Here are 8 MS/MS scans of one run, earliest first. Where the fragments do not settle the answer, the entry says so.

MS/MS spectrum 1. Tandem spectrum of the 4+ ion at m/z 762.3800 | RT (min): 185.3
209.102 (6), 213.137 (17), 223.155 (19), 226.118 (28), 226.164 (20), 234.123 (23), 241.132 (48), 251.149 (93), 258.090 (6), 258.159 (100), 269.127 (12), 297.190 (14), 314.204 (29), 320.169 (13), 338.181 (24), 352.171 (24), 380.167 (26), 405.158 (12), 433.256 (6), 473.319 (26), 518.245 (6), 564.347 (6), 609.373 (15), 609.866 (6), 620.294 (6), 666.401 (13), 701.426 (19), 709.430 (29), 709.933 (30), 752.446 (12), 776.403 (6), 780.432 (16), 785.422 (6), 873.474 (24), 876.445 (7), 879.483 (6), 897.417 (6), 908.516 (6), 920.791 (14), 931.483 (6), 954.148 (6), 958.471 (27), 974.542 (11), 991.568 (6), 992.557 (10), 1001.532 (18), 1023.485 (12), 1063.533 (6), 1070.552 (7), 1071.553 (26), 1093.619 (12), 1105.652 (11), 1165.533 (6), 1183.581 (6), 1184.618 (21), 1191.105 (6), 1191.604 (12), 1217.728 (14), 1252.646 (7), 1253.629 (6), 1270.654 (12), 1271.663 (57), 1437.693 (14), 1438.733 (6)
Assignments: y_4 = 473.32; y_6 = 701.43; y_8 = 873.47; y_9 = 1001.53; y_11 = 1253.63; y_14²⁺ = 776.40; y_16²⁺ = 876.45; y_21²⁺ = 1191.60; y_26³⁺ = 954.15; b_18²⁺ = 1023.49; b_10-NH3 = 1165.53; a_2 = 258.16; int(GGQH) = 380.17; int(PC[Carbamidomethyl]F) = 405.16; int(PC[Carbamidomethyl]FI) = 518.25
Candidate peptides: {"WVGGQHPC[Carbamidomethyl]FIIAEIGQN[Deamidated]HQGDLDVAKR": "50%", "WVGGQHPC[Carbamidomethyl]FIIAEIGQ[Deamidated]NHQGDLDVAKR": "35%"}
Protein's organism: Homo sapiens

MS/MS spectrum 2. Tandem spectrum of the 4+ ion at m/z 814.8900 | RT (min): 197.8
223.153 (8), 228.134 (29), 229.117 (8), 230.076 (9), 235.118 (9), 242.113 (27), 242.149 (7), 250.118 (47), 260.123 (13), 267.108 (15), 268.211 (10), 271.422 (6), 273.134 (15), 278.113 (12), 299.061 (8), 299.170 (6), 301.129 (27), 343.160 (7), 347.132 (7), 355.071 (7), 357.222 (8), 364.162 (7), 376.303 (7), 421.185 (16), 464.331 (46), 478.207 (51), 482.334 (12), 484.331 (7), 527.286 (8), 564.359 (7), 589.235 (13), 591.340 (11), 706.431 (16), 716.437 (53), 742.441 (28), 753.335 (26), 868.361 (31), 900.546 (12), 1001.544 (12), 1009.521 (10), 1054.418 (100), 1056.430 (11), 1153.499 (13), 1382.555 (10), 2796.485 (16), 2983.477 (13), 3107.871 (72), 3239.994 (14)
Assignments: y_3 = 364.16; y_4 = 421.19; y_5 = 478.21; y_7 = 753.34; y_8 = 868.36; y_10 = 1054.42; y_11 = 1153.50; y_13 = 1382.56; b_3 = 357.22; b_5 = 591.34; y_3-NH3 = 347.13; y_6-NH3 = 589.24; int(AST-H2O) = 242.11; int(AST) = 260.12; int(NIA) = 299.17; int(LN[Deamidated]N) = 343.16
Candidate peptides: {"SLRPHHDASTFTINIALN[Deamidated]NVGEDFQGGGC[Carbamidomethyl]K": "40%", "SLRPHHDASTFTINIALNN[Deamidated]VGEDFQGGGC[Carbamidomethyl]K": "40%", "SLRPHHDASTFTIN[Deamidated]IALNNVGEDFQGGGC[Carbamidomethyl]K": "10%"}
Protein's organism: Homo sapiens

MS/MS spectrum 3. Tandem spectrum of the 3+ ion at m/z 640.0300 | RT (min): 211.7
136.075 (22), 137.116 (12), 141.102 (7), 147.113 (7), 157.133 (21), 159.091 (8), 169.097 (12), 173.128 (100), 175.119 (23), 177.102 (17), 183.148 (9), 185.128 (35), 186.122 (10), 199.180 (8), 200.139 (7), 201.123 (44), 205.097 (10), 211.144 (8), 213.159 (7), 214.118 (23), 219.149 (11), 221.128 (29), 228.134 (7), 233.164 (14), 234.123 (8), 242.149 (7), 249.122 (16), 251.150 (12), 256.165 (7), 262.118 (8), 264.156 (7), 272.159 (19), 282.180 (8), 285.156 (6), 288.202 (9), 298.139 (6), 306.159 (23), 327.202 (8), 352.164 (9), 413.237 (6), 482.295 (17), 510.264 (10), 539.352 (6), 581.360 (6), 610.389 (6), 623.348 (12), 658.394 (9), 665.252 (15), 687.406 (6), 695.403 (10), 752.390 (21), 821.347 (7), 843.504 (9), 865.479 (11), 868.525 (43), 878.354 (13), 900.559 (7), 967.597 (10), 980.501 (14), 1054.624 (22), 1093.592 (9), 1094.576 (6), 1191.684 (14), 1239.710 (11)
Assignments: y_1 = 175.12; y_2 = 288.20; y_5 = 658.39; y_7 = 868.53; y_8 = 967.60; y_9 = 1054.62; y_10 = 1191.68; b_2 = 201.12; b_3 = 272.16; a_2 = 173.13; int(AAA) = 214.12; int(LAA) = 256.17; int(LAAA) = 327.20
Candidate peptides: {"SLAAALAQ[Deamidated]HSVPLQLELR": "90%", "SLAAALAQHSVPLQLELR with an M+1 precursor": "10%"}
Theoretical neutral mass: 1917.0684 Da
Protein's organism: Homo sapiens

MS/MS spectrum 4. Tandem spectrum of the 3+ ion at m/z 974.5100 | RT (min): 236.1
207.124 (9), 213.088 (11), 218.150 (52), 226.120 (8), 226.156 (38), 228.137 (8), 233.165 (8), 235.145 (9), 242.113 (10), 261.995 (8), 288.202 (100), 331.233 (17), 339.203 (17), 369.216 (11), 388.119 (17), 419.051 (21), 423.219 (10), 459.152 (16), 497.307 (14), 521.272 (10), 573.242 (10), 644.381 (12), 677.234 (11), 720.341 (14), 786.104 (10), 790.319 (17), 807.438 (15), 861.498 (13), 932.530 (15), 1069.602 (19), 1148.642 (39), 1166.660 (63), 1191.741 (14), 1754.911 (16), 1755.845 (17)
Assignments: y_2 = 218.15; y_3 = 331.23; y_8 = 861.50; y_9 = 932.53; y_10 = 1069.60; y_11 = 1166.66; b_2 = 226.16; b_5 = 497.31; b_6 = 644.38; b_7 = 807.44; b_10 = 1148.64; y_16-NH3 = 1755.85; int(PTGL) = 369.22
Candidate peptides: {"KPTGLFYLLDEESNFPHATSQTLLAK with an M+1 precursor": "85%"}
Theoretical neutral mass: 2919.5018 Da
Protein's organism: Homo sapiens

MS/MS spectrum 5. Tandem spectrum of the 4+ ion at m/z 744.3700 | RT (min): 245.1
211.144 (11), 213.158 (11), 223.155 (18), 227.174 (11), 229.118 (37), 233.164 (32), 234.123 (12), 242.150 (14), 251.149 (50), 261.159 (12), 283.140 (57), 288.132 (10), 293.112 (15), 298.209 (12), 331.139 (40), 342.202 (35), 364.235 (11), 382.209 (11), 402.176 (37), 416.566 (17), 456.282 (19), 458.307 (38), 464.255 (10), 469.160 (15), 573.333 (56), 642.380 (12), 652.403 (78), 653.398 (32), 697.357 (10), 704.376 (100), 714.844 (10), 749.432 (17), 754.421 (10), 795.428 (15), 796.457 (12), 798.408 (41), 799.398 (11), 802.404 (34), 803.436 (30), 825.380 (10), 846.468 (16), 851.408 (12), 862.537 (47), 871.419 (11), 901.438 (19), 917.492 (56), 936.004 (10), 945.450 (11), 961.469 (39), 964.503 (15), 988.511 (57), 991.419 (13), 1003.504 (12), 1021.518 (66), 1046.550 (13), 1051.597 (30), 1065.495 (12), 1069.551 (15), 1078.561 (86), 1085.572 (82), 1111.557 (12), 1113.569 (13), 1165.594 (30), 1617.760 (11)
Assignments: y_4 = 458.31; y_5 = 573.33; y_6 = 704.38; y_7 = 803.44; y_8 = 917.49; y_9 = 988.51; y_10 = 1085.57; b_4 = 469.16; b_9 = 1003.50; b_15²⁺ = 871.42; int(PAN) = 283.14; int(PANV) = 382.21
Candidate peptides: {"GHNC[Carbamidomethyl]PKPVLNFYEANFPANVMDVIAR with an M+1 precursor": "90%"}
Theoretical neutral mass: 2972.4426 Da
Protein's organism: Homo sapiens

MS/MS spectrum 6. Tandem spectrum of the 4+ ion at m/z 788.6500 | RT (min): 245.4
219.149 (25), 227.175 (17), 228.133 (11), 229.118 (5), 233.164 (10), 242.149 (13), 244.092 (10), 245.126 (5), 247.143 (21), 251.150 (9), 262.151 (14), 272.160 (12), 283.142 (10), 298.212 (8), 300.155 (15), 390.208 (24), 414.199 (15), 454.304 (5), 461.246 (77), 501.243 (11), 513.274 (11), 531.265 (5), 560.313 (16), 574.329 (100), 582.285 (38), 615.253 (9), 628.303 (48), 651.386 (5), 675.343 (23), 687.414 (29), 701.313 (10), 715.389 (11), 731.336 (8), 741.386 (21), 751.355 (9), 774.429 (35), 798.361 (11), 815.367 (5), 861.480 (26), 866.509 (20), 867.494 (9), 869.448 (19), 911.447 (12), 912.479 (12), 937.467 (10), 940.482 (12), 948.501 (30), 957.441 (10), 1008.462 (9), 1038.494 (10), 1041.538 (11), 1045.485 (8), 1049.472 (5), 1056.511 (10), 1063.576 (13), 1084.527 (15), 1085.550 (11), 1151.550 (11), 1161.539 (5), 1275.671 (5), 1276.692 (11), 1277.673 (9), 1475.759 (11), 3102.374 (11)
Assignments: y_2 = 262.15; y_3 = 390.21; y_4 = 461.25; y_5 = 574.33; y_6 = 687.41; y_8 = 861.48; y_9 = 948.50; b_4 = 513.27; b_5 = 628.30; b_6 = 741.39; b_7 = 869.45; b_8 = 940.48; b_9 = 1041.54; b_13 = 1475.76; b_18²⁺ = 1045.49; y_2-NH3 = 245.13; int(IL) = 227.18; int(QV) = 228.13; int(VE) = 229.12; int(LQ) = 242.15; int(QD) = 244.09; int(IH) = 251.15; int(ILA) = 298.21
Candidate peptides: {"RQVEDLQATFSSIHSFQDLSSSILAQSR with an M+1 precursor": "90%"}
Theoretical neutral mass: 3149.5742 Da
Protein's organism: Homo sapiens

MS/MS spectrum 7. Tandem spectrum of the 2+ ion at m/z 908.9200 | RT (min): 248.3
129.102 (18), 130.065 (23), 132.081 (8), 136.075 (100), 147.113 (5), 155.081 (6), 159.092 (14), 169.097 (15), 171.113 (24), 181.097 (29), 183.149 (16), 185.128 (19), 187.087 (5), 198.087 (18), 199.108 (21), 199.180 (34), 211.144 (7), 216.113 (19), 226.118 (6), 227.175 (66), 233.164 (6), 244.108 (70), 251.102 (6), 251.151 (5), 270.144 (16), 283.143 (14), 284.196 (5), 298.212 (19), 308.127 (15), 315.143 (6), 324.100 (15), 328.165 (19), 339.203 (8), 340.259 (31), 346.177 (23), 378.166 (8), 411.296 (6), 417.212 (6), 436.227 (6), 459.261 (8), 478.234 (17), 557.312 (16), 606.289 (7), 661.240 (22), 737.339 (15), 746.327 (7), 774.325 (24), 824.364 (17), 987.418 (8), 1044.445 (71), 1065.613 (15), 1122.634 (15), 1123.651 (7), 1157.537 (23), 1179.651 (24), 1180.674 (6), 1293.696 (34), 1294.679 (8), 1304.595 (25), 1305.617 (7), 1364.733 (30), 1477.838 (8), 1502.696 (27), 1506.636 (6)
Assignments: y_1 = 147.11; y_5 = 606.29; y_6 = 737.34; y_7 = 824.36; y_8 = 987.42; y_9 = 1044.45; y_10 = 1157.54; y_11 = 1304.60; y_13 = 1502.70; b_2 = 244.11; b_3 = 315.14; y_1-H2O = 129.10; a_2 = 216.11; int(APT) = 270.14; int(PTF-H2O) = 328.17; int(PTF) = 346.18; int(APTF) = 417.21; int(PTFL) = 459.26; immonium Y = 136.08; immonium W = 159.09
Candidate peptides: {"GWAPTFLGYSMQ[Deamidated]GLC[Carbamidomethyl]K": "99%"}
Theoretical neutral mass: 1815.8324 Da
Protein's organism: Homo sapiens

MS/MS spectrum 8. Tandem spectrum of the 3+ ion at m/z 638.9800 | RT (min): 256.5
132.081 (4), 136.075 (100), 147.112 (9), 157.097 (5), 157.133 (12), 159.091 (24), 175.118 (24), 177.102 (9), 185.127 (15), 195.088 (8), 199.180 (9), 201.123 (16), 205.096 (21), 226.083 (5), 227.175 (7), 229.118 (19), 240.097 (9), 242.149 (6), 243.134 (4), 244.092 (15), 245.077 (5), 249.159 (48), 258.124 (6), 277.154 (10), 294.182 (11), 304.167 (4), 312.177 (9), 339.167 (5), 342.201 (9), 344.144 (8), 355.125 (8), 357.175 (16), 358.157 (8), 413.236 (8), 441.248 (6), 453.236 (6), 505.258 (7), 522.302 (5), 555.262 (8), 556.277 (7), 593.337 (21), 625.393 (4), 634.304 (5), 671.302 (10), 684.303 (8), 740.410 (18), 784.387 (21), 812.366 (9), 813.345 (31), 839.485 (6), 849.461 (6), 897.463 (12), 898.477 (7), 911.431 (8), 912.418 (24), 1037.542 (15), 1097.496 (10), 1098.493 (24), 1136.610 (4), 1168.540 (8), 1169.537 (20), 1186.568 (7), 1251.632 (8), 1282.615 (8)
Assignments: y_1 = 175.12; y_2 = 312.18; y_4 = 555.26; y_5 = 684.30; y_6 = 813.35; y_7 = 912.42; y_8 = 1098.49; y_9 = 1169.54; y_10 = 1282.62; b_2 = 277.15; a_2 = 249.16; int(LA-CO) = 157.13; int(LA) = 185.13; int(LL-CO) = 199.18; int(DL-CO) = 201.12; int(LL) = 227.18; int(DL) = 229.12; int(LQ) = 242.15; int(QD) = 244.09; int(EN[Deamidated]) = 245.08; int(AW) = 258.12; int(DLL) = 342.20; int(LQD) = 357.18; int(VEE) = 358.16; int(DLLA) = 413.24; immonium Y = 136.08; immonium W = 159.09
Candidate peptides: {"YLQDLLAWVEEN[Deamidated]QHR": "50%", "YLQDLLAWVEENQ[Deamidated]HR": "45%"}
Protein's organism: Homo sapiens

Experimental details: Sample source (organism): Homo sapiens. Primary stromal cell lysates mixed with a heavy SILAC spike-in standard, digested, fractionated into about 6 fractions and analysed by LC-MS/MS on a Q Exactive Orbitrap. Sample conditions: material: ectopic endometriotic stromal cells; method: SILAC spike-in standard, Q Exactive LC-MS/MS. The proteins had been digested by trypsin. Tandem mass spectra were obtained by HCD.